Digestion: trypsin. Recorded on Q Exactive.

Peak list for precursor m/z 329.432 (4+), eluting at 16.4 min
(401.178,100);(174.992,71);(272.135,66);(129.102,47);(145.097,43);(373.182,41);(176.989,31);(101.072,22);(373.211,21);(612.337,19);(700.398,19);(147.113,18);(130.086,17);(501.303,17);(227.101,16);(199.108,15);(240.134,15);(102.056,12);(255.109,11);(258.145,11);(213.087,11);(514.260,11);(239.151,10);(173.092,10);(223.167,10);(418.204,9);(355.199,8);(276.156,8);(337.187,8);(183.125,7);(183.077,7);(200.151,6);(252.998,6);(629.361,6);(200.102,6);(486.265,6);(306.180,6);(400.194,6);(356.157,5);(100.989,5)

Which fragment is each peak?
y1 +K 147.113 | y2 +E 276.156 | y3 +P 373.211 | y4 +K 501.303 | y5 +Q 629.361 | y6 +A 700.398 | b2 +RD 272.135 | b3 +E 401.178 | b4 +I 514.260 | y1-H2O 129.102 | y1-NH3 130.086 | y2-H2O 258.145 | y3-H2O 355.199 | y5-NH3 612.337 | y5-H2O 2+ 306.180 | b2-NH3 255.109 | a3 373.182 | a4 486.265 | TA-CO internal 145.097 | TA internal 173.092 | PE-CO internal 199.108 | AQ internal 200.102 | PE internal 227.101 | imm. Q 101.072 | imm. E 102.056

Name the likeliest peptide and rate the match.
RDEITAQKPEK
Estimated probability: 0.99
Runners-up: none

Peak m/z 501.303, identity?
That peak, m/z 501.303, is y4: the last 4 residues (KPEK), charge 1+.

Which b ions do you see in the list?
b2, b3 and b4.

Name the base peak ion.
The m/z 401.178 peak is b3, meaning the first 3 residues (RDE), charge 1+.